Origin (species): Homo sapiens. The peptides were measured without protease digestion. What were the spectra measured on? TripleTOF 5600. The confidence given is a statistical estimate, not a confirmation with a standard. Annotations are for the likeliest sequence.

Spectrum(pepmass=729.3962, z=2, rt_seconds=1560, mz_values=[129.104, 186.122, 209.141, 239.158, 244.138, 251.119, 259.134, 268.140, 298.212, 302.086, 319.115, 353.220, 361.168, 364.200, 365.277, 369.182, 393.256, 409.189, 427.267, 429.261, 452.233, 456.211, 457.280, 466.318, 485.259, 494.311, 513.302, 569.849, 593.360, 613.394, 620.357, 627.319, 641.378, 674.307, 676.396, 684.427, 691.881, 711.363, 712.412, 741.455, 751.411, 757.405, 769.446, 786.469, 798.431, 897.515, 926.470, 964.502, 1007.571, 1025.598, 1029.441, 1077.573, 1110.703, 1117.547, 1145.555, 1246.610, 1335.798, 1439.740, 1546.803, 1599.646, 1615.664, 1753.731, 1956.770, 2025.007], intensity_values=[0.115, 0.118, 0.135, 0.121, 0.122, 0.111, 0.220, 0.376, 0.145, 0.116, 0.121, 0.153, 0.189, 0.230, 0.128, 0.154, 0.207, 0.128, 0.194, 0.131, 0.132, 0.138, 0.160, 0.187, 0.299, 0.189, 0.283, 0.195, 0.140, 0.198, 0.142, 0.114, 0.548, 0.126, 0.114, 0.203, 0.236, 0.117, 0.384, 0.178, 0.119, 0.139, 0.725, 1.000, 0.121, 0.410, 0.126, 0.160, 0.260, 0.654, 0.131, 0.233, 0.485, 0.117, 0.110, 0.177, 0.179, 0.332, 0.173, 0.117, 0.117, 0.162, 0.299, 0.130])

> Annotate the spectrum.
1077.573 (y_10) | 268.140 (b_2) | 494.311 (b_4) | 641.378 (b_5) | 712.412 (b_6) | 769.446 (b_7) | 897.515 (b_8) | 1025.598 (b_9) | 513.302 (b_9^2) | 569.849 (b_10^2) | 691.881 (b_12^2) | 251.119 (b_2-NH3) | 364.200 (b_3-NH3) | 751.411 (b_7-H2O) | 1007.571 (b_9-H2O) | 466.318 (a_4) | 684.427 (a_6) | 427.267 (int. GKQL)

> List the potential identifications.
{"[Gln->pyro-Glu]-QRLIFAGKQLEDG": 0.99}

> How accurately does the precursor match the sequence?
From the calculated m/z, 729.3910, an error of +7.1 ppm follows.

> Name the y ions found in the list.
y10.